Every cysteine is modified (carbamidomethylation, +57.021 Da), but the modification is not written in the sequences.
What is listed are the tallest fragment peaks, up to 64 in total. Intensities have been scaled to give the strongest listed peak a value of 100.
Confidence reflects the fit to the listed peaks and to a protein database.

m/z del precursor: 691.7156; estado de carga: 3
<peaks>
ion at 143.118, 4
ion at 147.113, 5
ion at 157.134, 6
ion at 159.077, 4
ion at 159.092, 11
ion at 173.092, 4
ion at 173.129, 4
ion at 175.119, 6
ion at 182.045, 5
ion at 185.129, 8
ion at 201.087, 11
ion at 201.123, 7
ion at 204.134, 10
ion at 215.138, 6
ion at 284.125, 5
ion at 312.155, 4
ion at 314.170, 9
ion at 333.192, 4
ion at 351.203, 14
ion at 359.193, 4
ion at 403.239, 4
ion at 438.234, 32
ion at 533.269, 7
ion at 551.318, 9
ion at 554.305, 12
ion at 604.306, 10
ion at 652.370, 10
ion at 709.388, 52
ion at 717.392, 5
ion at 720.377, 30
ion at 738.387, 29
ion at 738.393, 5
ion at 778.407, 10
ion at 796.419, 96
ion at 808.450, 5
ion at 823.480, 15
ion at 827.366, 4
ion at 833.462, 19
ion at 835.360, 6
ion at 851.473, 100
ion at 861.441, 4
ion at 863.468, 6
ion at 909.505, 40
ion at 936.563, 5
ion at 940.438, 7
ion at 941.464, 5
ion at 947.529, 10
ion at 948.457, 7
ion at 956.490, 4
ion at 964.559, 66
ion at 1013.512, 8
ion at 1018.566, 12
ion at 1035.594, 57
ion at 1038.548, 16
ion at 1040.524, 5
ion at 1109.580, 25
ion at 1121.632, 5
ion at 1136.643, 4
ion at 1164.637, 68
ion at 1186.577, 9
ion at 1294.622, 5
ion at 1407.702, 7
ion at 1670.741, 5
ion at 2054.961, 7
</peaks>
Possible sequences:
1. RPK(+43.01)EPSILAEISGTISFGK 90%
Mods: carbamylation on K3; Chemical formula: C92H153N25O29; Theoretical neutral mass: 2072.1266 Da; Error: -0.8 ppm; Matched intensity: 83%; Bond coverage: 14 of 18; Protein's organism: Pseudomonas aeruginosa; Precursor neutral mass: 2072.125 Da; Residues whose order the peaks leave open: R1-E4, P5-S6
Fragment annotation:
b7	851.47
y8	796.42
b10	1164.64
b8	964.56
b9	1035.59
y7	709.39
y9	909.51
y4	438.23
b6-H2O	720.38
b6	738.39
y11	1109.58
b7-H2O	833.46
y10	1038.55
a7	823.48
y3	351.20
b9-NH3	1018.57
b4	554.31
int AE	201.09
y2	204.13
b8-NH3	947.53
y6	652.37
y8-H2O	778.41
y5	551.32
int LAE	314.17
int LA	185.13
int SI	201.12
int LA-CO	157.13
int TI	215.14
y1	147.11
a8	936.56
int GT	159.08
int AE-CO	173.09
a10	1136.64
y3-H2O	333.19
int SI-CO	173.13
int ISGT	359.19

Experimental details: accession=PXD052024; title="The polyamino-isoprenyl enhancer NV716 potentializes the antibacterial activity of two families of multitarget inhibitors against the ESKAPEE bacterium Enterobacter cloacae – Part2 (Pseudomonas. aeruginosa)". Sample from Pseudomonas aeruginosa BWHPSA046. Recorded for this sample: strain: PAO1; material: total cell lysate; extract: streptavidin enrichment of desthiobiotin-clicked proteins. Peptides were produced with trypsin as the protease. Instrument | Q Exactive Plus. Charge deconvolution was applied to those fragments whose charge was readable.